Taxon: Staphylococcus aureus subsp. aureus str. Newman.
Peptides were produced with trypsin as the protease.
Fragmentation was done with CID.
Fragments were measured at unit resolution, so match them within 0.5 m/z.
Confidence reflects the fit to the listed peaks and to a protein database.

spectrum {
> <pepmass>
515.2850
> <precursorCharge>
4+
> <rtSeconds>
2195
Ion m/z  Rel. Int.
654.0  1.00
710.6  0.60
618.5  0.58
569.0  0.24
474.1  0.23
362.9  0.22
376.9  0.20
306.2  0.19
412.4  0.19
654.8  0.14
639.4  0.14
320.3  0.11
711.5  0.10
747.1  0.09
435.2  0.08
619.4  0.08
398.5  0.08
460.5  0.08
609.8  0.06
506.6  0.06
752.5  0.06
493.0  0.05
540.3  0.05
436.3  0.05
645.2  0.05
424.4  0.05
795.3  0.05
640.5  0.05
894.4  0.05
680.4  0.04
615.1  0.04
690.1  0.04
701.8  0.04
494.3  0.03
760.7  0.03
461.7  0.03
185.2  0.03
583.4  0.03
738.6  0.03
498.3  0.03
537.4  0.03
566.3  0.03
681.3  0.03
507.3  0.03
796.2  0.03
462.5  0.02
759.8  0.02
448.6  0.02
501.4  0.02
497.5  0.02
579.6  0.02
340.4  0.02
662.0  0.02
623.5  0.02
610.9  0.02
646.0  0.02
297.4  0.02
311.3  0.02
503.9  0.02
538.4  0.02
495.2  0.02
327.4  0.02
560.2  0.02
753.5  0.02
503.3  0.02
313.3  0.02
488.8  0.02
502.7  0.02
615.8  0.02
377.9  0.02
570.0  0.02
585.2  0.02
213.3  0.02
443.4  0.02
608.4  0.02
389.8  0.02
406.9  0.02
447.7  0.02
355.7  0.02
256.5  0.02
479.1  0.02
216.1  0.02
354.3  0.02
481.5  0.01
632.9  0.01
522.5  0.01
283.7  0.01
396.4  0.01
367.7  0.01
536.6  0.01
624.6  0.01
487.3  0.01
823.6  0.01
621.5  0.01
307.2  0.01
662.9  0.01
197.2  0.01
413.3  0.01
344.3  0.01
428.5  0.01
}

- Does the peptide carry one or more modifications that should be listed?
  No.

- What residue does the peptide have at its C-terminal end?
  Arginine (R).

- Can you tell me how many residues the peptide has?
  Residues: 18.

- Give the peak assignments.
  306.2 y2 +MR; 435.2 y3 +E; 566.3 y4 +M; 680.4 y5 +N; 795.3 y6 +D; 894.4 y7 +V; 569.0 y9++ +NK; 618.5 y10++ +V; 654.0 y11++ +A; 710.6 y12++ +L; 474.1 y12+++; 540.3 b5; 639.4 b6 +V; 320.3 b6++; 752.5 b7 +L; 376.9 b7++; 412.4 b8++ +A; 690.1 b13++; 747.1 b14++ +N; 640.5 b6 isotope; 753.5 b7 isotope; 796.2 y6 isotope

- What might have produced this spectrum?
  1) SKKPVVLAVNKVDNMEMR | very high

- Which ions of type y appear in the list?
  y2, y3, y4, y5, y6, y7, y9, y10, y11 and y12.

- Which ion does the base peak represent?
  You are looking at y11++ at m/z 654.0, which corresponds to the last 11 residues (AVNKVDNMEMR), charge 2+.